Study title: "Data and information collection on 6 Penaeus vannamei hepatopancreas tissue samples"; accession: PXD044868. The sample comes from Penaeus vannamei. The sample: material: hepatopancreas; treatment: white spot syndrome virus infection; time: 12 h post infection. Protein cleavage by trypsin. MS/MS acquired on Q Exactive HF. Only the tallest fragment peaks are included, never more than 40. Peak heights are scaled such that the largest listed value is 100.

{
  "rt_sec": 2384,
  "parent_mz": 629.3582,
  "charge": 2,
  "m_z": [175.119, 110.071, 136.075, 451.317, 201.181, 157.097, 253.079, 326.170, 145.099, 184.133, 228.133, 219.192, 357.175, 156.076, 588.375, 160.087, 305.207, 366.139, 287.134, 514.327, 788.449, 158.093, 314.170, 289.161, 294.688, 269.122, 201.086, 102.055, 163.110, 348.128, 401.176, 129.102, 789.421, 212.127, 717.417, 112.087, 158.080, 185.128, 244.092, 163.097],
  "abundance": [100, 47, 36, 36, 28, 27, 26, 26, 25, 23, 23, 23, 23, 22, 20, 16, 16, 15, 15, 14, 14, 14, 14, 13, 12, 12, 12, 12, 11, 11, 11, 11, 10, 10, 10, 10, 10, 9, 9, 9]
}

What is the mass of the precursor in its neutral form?
The expression (m/z − 1.00728) × 2 evaluates to 1256.702 Da.

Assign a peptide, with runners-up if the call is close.
1) QDLLAEHK(itraq8) (confident)

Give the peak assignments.
110.07,immonium H
451.32,y1
357.18,b3
588.38,y2
788.45,y4
314.17,internal LAE
102.06,immonium E
717.42,y3
244.09,b2

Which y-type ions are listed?
y1, y2, y3 and y4.

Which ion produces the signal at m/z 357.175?
Assignment for m/z 357.175: b3, i.e. the first 3 residues (QDL), charge 1+.

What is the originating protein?
Uncharacterized protein (C7M84_009120, A0A423T7S0), residues 508 to 515.